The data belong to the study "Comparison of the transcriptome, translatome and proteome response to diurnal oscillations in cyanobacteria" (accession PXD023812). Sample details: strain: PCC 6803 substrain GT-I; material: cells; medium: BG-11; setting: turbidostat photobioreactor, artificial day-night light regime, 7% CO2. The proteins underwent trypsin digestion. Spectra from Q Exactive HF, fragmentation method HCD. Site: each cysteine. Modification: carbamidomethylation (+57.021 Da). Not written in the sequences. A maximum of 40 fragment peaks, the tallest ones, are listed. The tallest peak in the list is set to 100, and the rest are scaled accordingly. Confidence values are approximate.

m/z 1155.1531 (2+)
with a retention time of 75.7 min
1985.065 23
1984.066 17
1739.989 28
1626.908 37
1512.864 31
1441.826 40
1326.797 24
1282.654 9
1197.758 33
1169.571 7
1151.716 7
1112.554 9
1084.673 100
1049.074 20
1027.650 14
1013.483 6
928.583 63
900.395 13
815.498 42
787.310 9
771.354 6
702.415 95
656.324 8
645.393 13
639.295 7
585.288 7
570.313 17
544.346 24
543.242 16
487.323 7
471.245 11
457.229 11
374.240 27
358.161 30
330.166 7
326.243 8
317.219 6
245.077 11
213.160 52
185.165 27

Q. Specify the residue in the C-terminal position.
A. K = lysine.

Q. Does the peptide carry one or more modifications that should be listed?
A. Yes, the peptide bears deamidation on N4.

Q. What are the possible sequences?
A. LVIN[+0.9840]ELNADEIGVLIGTGIGGLK - confident, 98%

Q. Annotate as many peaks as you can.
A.
ion	m/z
a(2)+	185.165
b(2)+	213.160
internal N[+0.9840]E	245.077
y(3)+	317.219
b(3)+	326.243
internal IN[+0.9840]E	358.161
y(4)+	374.240
internal VIN[+0.9840]E	457.229
internal IN[+0.9840]EL	471.245
y(5)+	487.323
y(6)+	544.346
b(5)+	570.313
y(7)+	645.393
y(8)+	702.415
y(9)+	815.498
y(10)+	928.583
y(11)+	1027.650
y(21)++	1049.074
y(12)+	1084.673
b(10)+	1112.554
y(13)+	1197.758
b(12)+	1282.654
y(14)+	1326.797
y(15)+	1441.826
y(16)+	1512.864
y(17)+	1626.908
y(18)+	1739.989
y(20)+	1984.066
y(20)+ 13C	1985.065

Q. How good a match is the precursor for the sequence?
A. We calculate m/z 1155.1518, so the error is +1.2 ppm.

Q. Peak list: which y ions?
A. y3, y4, y5, y6, y7, y8, y9, y10, y11, y12, y13, y14, y15, y16, y17, y18, y20 and y21.